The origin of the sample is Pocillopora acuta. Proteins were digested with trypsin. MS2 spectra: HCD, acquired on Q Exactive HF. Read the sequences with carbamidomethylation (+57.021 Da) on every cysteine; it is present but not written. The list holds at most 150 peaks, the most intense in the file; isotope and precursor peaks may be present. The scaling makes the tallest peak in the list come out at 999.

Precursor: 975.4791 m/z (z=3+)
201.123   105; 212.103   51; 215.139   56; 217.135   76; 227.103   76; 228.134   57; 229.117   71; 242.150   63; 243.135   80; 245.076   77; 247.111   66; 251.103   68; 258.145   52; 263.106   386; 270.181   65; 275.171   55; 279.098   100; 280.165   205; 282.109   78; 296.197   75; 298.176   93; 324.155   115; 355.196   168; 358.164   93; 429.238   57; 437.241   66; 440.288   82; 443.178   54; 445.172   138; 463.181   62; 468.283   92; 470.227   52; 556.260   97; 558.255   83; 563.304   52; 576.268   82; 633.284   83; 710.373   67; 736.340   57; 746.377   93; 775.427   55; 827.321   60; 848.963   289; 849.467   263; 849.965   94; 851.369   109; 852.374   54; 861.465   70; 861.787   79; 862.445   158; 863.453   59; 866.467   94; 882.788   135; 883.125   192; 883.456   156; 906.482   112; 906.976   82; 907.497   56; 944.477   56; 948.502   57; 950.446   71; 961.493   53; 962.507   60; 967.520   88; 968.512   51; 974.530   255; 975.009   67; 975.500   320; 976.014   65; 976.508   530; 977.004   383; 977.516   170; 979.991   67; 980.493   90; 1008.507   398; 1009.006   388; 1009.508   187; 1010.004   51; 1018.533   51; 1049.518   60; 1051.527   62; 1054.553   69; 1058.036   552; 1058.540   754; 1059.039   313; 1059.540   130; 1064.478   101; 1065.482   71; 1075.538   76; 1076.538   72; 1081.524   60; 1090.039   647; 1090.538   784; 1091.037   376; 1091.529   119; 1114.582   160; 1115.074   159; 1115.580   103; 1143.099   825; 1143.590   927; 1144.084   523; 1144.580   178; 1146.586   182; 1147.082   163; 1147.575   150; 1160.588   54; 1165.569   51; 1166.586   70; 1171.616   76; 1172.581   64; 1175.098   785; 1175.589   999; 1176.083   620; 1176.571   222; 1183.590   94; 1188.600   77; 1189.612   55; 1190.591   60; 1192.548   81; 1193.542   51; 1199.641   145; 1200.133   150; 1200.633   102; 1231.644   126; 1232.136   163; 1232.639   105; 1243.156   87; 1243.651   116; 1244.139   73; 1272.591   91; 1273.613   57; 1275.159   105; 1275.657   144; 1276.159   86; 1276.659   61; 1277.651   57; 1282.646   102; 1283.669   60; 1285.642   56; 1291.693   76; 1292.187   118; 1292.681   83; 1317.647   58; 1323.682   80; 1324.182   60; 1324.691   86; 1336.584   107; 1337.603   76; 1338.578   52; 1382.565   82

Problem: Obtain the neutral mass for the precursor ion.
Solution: A neutral mass of 2923.415 Da follows from (m/z − 1.00728) × 3.

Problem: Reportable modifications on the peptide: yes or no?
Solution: The answer is yes: oxidation on M10.

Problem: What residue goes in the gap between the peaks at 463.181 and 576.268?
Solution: The peaks are 113.087 apart, matching leucine or isoleucine (L/I) with residue mass 113.084.

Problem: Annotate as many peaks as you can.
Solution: 862.445 = y8; 1018.533 = y9 +R; 775.427 = y14^2+; 848.963 = y15^2+ +F; 906.482 = y16^2+ +D; 979.991 = y17^2+ +M(ox); 1008.507 = y18^2+ +G; 1090.039 = y19^2+ +Y; 1146.586 = y20^2+ +I; 1175.098 = y21^2+ +G; 1231.644 = y22^2+ +I; 1275.159 = y23^2+ +S; 1323.682 = y24^2+ +P; 882.788 = y24^3+; 279.098 = b2 +YD; 463.181 = b4 +PS; 576.268 = b5 +I; 633.284 = b6 +G; 746.377 = b7 +I; 1171.616 = y11-17; 976.508 = y18-64^2+; 1058.036 = y19-64^2+; 1081.524 = y19-17^2+; 1114.582 = y20-64^2+; 1143.099 = y21-64^2+; 1166.586 = y21-17^2+; 1199.641 = y22-64^2+; 1243.156 = y23-64^2+; 445.172 = b4-18; 558.255 = b5-18; 251.103 = a2; 258.145 = SIG internal; 270.181 = VLG internal; 280.165 = PSI-18 internal; 298.176 = PSI internal; 355.196 = PSIG internal; 468.283 = PSIGI internal; 849.467 = y15^2+ iso1; 849.965 = y15^2+ iso2; 863.453 = y8 iso1; 883.125 = y24^3+ iso1; 883.456 = y24^3+ iso2; 906.976 = y16^2+ iso1; 977.004 = y18-64^2+ iso1; 980.493 = y17^2+ iso1; 1009.006 = y18^2+ iso1; 1009.508 = y18^2+ iso2; 1010.004 = y18^2+ iso3; 1058.540 = y19-64^2+ iso1; 1059.039 = y19-64^2+ iso2; 1059.540 = y19-64^2+ iso3; 1090.538 = y19^2+ iso1; 1091.037 = y19^2+ iso2; 1115.074 = y20-64^2+ iso1; 1115.580 = y20-64^2+ iso2; 1143.590 = y21-64^2+ iso1; 1144.084 = y21-64^2+ iso2; 1144.580 = y21-64^2+ iso3; 1147.082 = y20^2+ iso1; 1147.575 = y20^2+ iso2; 1200.133 = y22-64^2+ iso1; 1200.633 = y22-64^2+ iso2; 1232.136 = y22^2+ iso1; 1232.639 = y22^2+ iso2; 1243.651 = y23-64^2+ iso1; 1275.657 = y23^2+ iso1; 1276.159 = y23^2+ iso2; 1276.659 = y23^2+ iso3; 1324.182 = y24^2+ iso1; 1324.691 = y24^2+ iso2

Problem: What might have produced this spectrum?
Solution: YDPSIGIYGM(ox)DFYVVLGRPGFSVAER 99%